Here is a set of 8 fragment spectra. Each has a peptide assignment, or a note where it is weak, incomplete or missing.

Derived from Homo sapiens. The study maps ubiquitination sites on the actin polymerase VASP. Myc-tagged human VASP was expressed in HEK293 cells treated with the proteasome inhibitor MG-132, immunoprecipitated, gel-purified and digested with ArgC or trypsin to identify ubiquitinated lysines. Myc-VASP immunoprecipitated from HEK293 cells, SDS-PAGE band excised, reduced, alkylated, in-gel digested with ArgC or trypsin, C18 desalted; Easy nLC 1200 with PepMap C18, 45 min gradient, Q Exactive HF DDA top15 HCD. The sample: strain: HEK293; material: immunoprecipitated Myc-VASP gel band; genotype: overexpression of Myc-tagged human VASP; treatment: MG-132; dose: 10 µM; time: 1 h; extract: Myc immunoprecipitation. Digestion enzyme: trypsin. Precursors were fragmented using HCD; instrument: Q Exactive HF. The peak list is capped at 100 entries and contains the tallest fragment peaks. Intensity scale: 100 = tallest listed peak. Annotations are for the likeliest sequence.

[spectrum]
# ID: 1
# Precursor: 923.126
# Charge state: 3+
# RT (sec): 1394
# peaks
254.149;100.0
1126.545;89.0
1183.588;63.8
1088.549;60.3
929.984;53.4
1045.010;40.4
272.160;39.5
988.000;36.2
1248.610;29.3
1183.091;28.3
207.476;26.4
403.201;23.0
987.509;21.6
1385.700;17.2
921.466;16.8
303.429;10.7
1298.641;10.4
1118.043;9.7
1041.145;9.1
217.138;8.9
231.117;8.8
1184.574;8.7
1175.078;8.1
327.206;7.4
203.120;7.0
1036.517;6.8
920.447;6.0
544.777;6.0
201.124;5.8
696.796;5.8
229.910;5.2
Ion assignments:
| m/z | ion |
|---|---|
| 201.124 | internal TV |
| 203.120 | internal VM-CO |
| 231.117 | internal VM |
| 254.149 | b3-H2O+ |
| 272.160 | b3+ |
| 403.201 | b4+ |
| 544.777 | y11++ |
| 920.447 | y9+ |
| 921.466 | y17-NH3++ |
| 929.984 | y17++ |
| 987.509 | y18++ |
| 1045.010 | y19++ |
| 1088.549 | y11+ |
| 1118.043 | y20-NH3++ |
| 1126.545 | y20++ |
| 1183.091 | y21++ |
| 1183.588 | y21++ M+1 |
| 1248.610 | y22++ |
| 1385.700 | y13-H2O+ |
First choice: ATVMLYDDGNKRW[+15.9949]LPAGTGPQAFSR, probability 35%
Observed mass: 2766.356 Da

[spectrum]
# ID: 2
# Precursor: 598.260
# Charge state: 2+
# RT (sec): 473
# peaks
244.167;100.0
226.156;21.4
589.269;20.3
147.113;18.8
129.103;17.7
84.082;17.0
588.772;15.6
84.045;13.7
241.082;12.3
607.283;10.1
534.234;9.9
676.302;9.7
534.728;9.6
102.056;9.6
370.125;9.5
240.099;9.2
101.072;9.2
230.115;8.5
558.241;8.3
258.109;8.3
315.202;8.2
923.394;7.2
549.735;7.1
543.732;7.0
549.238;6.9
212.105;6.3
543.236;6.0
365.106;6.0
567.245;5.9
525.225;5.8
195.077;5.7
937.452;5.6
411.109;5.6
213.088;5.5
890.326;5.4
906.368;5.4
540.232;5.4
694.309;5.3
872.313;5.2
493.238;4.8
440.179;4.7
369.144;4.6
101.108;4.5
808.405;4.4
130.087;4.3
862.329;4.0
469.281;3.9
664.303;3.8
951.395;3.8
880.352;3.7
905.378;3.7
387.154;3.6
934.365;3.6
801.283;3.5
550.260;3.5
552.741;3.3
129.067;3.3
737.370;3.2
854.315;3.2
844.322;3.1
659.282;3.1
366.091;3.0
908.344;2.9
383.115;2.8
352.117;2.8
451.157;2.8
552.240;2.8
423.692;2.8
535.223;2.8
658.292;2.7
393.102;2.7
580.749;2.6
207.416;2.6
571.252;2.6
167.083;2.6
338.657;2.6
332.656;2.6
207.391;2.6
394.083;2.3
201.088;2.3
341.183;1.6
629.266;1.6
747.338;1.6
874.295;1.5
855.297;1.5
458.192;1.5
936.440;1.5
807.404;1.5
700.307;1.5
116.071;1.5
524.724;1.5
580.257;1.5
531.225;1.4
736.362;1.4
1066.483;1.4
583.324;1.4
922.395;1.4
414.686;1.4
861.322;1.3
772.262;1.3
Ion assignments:
| m/z | ion |
|---|---|
| 84.045 | imm E-H2O |
| 84.082 | imm K-NH3 |
| 101.072 | a1+ |
| 101.108 | imm K |
| 102.056 | imm E |
| 129.103 | y1-H2O+ |
| 130.087 | y1-NH3+ |
| 147.113 | y1+ |
| 212.105 | internal GGP |
| 226.156 | y2-H2O+ |
| 230.115 | a2+ |
| 240.099 | b2-H2O+ |
| 241.082 | b2-NH3+ |
| 244.167 | y2+ |
| 258.109 | b2+ |
| 315.202 | y3+ |
| 383.115 | a3+ |
| 393.102 | b3-H2O+ |
| 394.083 | b3-NH3+ |
| 411.109 | b3+ |
| 525.225 | y11-H2O++ |
| 534.234 | y11++ |
First choice: QEEASGGPTAPK plus an aluminium ion in place of three protons (+23.958 Da), site not determined, probability 90%
Observed mass: 1194.505 Da

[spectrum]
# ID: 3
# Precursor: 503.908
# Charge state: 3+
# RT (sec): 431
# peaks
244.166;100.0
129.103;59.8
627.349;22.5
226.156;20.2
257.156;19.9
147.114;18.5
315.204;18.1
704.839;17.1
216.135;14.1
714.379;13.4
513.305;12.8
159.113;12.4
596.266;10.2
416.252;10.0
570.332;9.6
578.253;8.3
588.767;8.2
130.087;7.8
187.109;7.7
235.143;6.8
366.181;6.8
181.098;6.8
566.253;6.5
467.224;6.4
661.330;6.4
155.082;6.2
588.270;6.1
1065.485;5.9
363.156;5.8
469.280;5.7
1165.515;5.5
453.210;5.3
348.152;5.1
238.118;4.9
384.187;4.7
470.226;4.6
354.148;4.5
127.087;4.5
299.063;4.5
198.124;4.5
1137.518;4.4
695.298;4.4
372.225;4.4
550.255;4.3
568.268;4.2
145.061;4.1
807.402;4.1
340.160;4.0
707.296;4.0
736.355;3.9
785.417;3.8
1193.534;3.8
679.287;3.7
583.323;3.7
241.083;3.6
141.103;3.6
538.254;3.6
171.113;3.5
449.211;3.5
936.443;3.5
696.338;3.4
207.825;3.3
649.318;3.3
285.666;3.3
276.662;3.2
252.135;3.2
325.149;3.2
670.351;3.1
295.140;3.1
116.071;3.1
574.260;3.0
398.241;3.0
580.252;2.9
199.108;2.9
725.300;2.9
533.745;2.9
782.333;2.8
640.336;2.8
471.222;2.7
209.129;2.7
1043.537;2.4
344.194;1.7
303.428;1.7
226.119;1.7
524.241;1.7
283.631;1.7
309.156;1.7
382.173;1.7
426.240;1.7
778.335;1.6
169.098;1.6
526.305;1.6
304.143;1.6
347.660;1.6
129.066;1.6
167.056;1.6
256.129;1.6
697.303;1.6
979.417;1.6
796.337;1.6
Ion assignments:
| m/z | ion |
|---|---|
| 127.087 | internal GP-CO |
| 129.103 | y1-H2O+ |
| 130.087 | y1-NH3+ |
| 145.061 | internal SG |
| 147.114 | y1+ |
| 155.082 | internal GP |
| 159.113 | a2+ |
| 169.098 | b2-H2O+ |
| 171.113 | internal PT-CO |
| 181.098 | internal PT-H2O |
| 187.109 | b2+ |
| 198.124 | internal SK-H2O |
| 199.108 | internal PT |
| 216.135 | internal SK |
| 226.156 | y2-H2O+ |
| 238.118 | internal GPT-H2O |
| 244.166 | y2+ |
| 256.129 | internal GPT |
| 257.156 | y5++ |
| 276.662 | y6-H2O++ |
| 285.666 | y6++ |
| 315.204 | b3+ |
| 344.194 | internal SKQ |
| 354.148 | b6-H2O++ |
| 363.156 | b6++ |
| 398.241 | y4-H2O+ |
| 416.252 | y4+ |
| 426.240 | b4-NH3+ |
| 513.305 | y5+ |
| 568.268 | a5+ |
| 570.332 | y6+ |
| 578.253 | b5-H2O+ |
| 596.266 | b5+ |
| 627.349 | y7+ |
| 707.296 | b6-H2O+ |
| 714.379 | y8+ |
| 725.300 | b6+ |
| 778.335 | b7-H2O+ |
| 785.417 | y9+ |
| 796.337 | b7+ |
| 979.417 | b10-H2O+ |
First choice: VSKQEEASGGPTAPK plus an aluminium ion in place of three protons (+23.958 Da), site not determined, probability 90%
Observed mass: 1508.702 Da

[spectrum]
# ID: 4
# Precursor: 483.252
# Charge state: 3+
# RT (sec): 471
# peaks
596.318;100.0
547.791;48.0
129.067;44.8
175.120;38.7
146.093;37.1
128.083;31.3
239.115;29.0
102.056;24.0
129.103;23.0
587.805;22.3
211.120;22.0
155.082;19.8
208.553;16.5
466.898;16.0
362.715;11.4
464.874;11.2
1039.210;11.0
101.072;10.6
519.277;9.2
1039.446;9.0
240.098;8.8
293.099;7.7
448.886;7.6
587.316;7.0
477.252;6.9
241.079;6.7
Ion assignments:
| m/z | ion |
|---|---|
| 101.072 | a1+ |
| 102.056 | imm E |
| 155.082 | internal PG |
| 175.120 | y1+ |
| 239.115 | b2-H2O+ |
| 240.098 | b2-NH3+ |
| 362.715 | y5++ |
| 477.252 | p-H2O+++ |
| 519.277 | y8++ |
| 547.791 | y9++ |
| 587.316 | y10-H2O++ |
| 587.805 | y10-NH3++ |
| 596.318 | y10++ |
First choice: QQPGPSEHIE[+14.0157]RR, probability 35%
Observed mass: 1446.734 Da

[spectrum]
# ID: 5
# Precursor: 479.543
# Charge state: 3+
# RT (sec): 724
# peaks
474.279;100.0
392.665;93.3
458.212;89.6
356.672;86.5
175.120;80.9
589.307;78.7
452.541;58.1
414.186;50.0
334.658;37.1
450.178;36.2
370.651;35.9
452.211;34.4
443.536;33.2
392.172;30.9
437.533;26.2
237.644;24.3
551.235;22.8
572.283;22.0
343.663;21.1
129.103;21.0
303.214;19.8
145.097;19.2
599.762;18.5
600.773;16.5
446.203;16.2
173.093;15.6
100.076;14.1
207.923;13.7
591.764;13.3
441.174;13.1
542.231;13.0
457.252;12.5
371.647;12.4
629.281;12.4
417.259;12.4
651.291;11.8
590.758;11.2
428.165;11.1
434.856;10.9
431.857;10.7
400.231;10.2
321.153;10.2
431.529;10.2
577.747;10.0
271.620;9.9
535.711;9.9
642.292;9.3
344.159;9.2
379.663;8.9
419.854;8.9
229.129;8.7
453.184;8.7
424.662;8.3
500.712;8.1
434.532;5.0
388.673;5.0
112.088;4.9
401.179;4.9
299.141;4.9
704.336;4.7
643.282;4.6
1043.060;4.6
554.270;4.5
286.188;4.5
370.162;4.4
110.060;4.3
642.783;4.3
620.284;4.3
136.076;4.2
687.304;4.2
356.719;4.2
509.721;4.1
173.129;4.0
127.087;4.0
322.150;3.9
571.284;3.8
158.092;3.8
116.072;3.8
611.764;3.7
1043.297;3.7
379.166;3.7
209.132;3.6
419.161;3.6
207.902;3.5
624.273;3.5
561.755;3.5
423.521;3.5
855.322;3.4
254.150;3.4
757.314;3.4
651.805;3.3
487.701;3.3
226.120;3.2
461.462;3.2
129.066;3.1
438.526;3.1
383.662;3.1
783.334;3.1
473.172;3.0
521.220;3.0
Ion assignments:
| m/z | ion |
|---|---|
| 112.088 | imm R-NH3 |
| 136.076 | imm Y |
| 145.097 | a2+ |
| 158.092 | y1-NH3+ |
| 173.093 | b2+ |
| 175.120 | y1+ |
| 209.132 | y3++ |
| 229.129 | y4-NH3++ |
| 237.644 | y4++ |
| 254.150 | b3-H2O+ |
| 286.188 | y2-NH3+ |
| 303.214 | y2+ |
| 371.647 | y6++ |
| 400.231 | y3-NH3+ |
| 417.259 | y3+ |
| 457.252 | y4-NH3+ |
| 458.212 | p-CH4SO+++ |
| 474.279 | y4+ |
| 500.712 | y8-H2O++ |
| 509.721 | y8++ |
| 572.283 | y5-NH3+ |
| 589.307 | y5+ |
First choice: ATVM[+15.9949]LYDDGNKR and a calcium ion in place of two protons (+37.947 Da), position not fixed by the fragments, probability 90%
Observed mass: 1435.607 Da

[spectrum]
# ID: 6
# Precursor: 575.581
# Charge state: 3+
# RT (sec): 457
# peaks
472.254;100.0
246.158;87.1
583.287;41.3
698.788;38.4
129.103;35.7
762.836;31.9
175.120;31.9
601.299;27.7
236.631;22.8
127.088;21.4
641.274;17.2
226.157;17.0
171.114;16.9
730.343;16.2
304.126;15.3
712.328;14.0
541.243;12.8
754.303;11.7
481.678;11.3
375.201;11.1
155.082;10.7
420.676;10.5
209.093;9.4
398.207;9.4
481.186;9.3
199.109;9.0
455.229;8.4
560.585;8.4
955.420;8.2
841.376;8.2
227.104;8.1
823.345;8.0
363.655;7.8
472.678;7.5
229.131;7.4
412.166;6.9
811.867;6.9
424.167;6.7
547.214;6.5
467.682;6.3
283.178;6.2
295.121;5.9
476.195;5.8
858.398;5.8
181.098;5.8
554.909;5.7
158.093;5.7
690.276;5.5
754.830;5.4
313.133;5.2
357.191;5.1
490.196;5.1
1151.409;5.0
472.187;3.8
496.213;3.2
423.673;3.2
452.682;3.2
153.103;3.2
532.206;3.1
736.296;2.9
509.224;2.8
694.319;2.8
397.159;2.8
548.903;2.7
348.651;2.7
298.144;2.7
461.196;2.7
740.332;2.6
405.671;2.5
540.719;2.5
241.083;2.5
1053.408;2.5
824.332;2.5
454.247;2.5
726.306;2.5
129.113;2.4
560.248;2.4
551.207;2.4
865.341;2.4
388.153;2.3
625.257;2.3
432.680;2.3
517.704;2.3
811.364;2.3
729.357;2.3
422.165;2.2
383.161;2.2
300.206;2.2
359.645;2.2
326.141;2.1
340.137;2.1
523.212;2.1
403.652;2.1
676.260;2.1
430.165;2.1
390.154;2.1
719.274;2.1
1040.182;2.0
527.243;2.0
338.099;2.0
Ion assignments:
| m/z | ion |
|---|---|
| 129.113 | imm R |
| 158.093 | y1-NH3+ |
| 171.114 | a2+ |
| 175.120 | y1+ |
| 181.098 | b2-H2O+ |
| 199.109 | b2+ |
| 209.093 | internal PE-H2O |
| 226.157 | internal PK |
| 227.104 | internal PE |
| 229.131 | y2-NH3+ |
| 236.631 | y4++ |
| 246.158 | y2+ |
| 298.144 | internal PEA |
| 304.126 | y5-H2O++ |
| 313.133 | y5++ |
| 357.191 | y3-H2O+ |
| 375.201 | y3+ |
| 432.680 | y7-H2O++ |
| 454.247 | y4-H2O+ |
| 455.229 | y4-NH3+ |
| 472.254 | y4+ |
| 490.196 | y8-NH3++ |
| 625.257 | y5+ |
| 736.296 | y6-H2O+ |
| 754.303 | y6+ |
First choice: TPKDESANQEEPEAR, carrying an aluminium ion in place of three protons (+23.958 Da) at an undetermined site, probability 90%
Observed mass: 1723.721 Da

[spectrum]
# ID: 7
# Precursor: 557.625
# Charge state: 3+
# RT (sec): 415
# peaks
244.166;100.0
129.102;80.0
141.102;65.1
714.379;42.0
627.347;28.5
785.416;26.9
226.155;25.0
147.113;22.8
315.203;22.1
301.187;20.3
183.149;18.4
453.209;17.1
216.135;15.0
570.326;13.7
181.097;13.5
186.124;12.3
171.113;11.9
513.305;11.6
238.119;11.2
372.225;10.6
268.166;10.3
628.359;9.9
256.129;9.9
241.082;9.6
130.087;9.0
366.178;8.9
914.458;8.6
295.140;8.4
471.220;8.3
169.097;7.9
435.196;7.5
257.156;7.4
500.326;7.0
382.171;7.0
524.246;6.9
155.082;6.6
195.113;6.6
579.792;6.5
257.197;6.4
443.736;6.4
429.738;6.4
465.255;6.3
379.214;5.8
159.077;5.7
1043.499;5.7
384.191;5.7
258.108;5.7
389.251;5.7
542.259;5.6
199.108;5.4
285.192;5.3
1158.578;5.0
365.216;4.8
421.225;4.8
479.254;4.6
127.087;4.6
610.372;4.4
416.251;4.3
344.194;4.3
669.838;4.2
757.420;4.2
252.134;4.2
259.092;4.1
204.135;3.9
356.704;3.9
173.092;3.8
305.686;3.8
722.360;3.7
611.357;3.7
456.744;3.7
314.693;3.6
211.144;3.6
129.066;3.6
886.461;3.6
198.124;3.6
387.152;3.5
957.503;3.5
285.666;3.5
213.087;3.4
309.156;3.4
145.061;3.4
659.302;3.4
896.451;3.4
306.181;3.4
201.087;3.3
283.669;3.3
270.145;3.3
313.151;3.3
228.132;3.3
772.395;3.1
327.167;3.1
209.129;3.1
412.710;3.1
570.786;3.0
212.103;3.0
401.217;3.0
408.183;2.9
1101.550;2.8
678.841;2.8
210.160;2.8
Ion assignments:
| m/z | ion |
|---|---|
| 127.087 | internal GP-CO |
| 129.102 | y1-H2O+ |
| 130.087 | y1-NH3+ |
| 141.102 | internal AP-CO |
| 145.061 | internal SG |
| 147.113 | y1+ |
| 155.082 | internal GP |
| 159.077 | internal AS |
| 169.097 | internal AP |
| 171.113 | internal PT-CO |
| 173.092 | internal TA |
| 181.097 | internal PT-H2O |
| 186.124 | b1+ |
| 198.124 | internal SK-H2O |
| 199.108 | internal PT |
| 201.087 | internal EA |
| 212.103 | internal GGP |
| 216.135 | internal SK |
| 226.155 | y2-H2O+ |
| 238.119 | internal GPT-H2O |
| 241.082 | internal EE-H2O |
| 244.166 | y2+ |
| 252.134 | internal PTA-H2O |
| 256.129 | internal GPT |
| 257.156 | y5++ |
| 257.197 | a2+ |
| 258.108 | internal QE |
| 259.092 | internal EE |
| 268.166 | b2-NH3+ |
| 270.145 | internal PTA |
| 285.192 | b2+ |
| 285.666 | y6++ |
| 305.686 | b5-H2O++ |
| 306.181 | b5-NH3++ |
| 313.151 | internal GGPT |
| 314.693 | b5++ |
| 315.203 | y3+ |
| 327.167 | internal GPTA |
| 344.194 | internal SKQ |
| 372.225 | b3+ |
| 379.214 | b6++ |
| 387.152 | internal QEE |
| 416.251 | y4+ |
| 443.736 | b7++ |
| 479.254 | b8++ |
| 513.305 | y5+ |
| 570.326 | y6+ |
| 570.786 | b11-H2O++ |
| 579.792 | b11++ |
| 610.372 | b5-H2O+ |
| 611.357 | b5-NH3+ |
| 627.347 | y7+ |
| 669.838 | b13-H2O++ |
| 678.841 | b13++ |
| 714.379 | y8+ |
| 757.420 | b6+ |
| 785.416 | y9+ |
| 886.461 | b7+ |
| 896.451 | y10-H2O+ |
| 914.458 | y10+ |
| 957.503 | b8+ |
| 1043.499 | y11+ |
| 1101.550 | b10+ |
| 1158.578 | b11+ |
First choice: [+57.0215]-KVSKQEEASGGPTAPK, probability 30%; alternatively K[+57.0215]VSKQEEASGGPTAPK, probability 10%
These differ only in where the modification sits.
Observed mass: 1669.853 Da

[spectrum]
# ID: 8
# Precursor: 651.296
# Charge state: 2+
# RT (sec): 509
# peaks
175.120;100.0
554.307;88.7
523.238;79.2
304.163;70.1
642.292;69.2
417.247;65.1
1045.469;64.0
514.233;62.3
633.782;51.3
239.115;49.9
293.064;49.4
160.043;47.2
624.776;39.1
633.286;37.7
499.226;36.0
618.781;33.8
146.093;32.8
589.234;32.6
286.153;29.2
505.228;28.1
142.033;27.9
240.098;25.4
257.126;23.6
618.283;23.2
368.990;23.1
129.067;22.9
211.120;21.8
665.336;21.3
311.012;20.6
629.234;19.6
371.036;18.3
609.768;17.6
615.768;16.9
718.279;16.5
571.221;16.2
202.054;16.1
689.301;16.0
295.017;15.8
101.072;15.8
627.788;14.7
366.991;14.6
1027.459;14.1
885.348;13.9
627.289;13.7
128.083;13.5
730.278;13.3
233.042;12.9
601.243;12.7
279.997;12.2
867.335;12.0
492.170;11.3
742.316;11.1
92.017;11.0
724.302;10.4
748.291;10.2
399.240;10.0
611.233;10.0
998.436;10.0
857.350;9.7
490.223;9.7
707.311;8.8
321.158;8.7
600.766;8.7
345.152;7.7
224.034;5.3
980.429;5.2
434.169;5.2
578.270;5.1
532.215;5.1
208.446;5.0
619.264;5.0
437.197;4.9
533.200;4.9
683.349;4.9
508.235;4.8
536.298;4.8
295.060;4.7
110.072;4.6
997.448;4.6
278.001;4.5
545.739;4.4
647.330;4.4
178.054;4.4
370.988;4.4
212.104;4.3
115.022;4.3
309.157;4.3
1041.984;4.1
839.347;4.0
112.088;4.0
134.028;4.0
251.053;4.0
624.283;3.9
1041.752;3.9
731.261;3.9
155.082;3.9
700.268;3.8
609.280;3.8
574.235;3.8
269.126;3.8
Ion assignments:
| m/z | ion |
|---|---|
| 101.072 | a1+ |
| 110.072 | imm H |
| 112.088 | imm R-NH3 |
| 155.082 | internal PG |
| 175.120 | y1+ |
| 239.115 | b2-H2O+ |
| 240.098 | b2-NH3+ |
| 257.126 | b2+ |
| 286.153 | y2-H2O+ |
| 304.163 | y2+ |
| 345.152 | y5-H2O++ |
| 399.240 | y3-H2O+ |
| 417.247 | y3+ |
| 434.169 | b8-H2O++ |
| 437.197 | y7-H2O++ |
| 492.170 | internal PGPSE[+23.9581] |
| 514.233 | y9-H2O++ |
| 523.238 | y9++ |
| 533.200 | internal E[+23.9581]HIE |
| 536.298 | y4-H2O+ |
| 554.307 | y4+ |
| 629.234 | internal PGPSE[+23.9581]H |
| 642.292 | p-H2O++ |
| 689.301 | y5-H2O+ |
| 707.311 | y5+ |
| 730.278 | b7-H2O+ |
| 731.261 | b7-NH3+ |
| 748.291 | b7+ |
| 857.350 | a8+ |
| 867.335 | b8-H2O+ |
| 885.348 | b8+ |
| 980.429 | b9-H2O+ |
| 998.436 | b9+ |
| 1027.459 | y9-H2O+ |
| 1045.469 | y9+ |
First choice: QQPGPSEHIER, carrying an aluminium ion in place of three protons (+23.958 Da) at an undetermined site, probability 90%
Observed mass: 1300.577 Da